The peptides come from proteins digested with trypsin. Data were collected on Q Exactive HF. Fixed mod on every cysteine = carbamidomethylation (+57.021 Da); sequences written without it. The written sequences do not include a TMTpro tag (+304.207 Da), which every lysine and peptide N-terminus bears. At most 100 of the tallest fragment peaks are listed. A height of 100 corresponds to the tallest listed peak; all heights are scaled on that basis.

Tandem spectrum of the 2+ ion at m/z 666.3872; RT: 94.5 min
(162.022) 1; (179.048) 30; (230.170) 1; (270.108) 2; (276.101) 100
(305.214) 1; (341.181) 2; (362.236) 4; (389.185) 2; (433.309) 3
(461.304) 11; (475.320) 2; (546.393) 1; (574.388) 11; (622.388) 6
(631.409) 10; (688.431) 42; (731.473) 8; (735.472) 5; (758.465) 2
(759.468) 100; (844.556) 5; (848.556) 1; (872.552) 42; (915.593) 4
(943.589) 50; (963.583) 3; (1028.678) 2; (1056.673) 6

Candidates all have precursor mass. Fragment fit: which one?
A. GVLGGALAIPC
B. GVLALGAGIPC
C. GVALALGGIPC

Choose A, GVLGGALAIPC.

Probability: 0.99
Assignments:
y_1 179.048
y_2 276.101
tag ion 305.214
b_1 362.236
y_3 389.185
a_2 433.309
b_2 461.304
a_3 546.393
b_3 574.388
b_4 631.409
b_5 688.431
a_6 731.473
b_6 759.468
a_7 844.556
b_7 872.552
a_8 915.593
b_8 943.589
a_9 1028.678
b_9 1056.673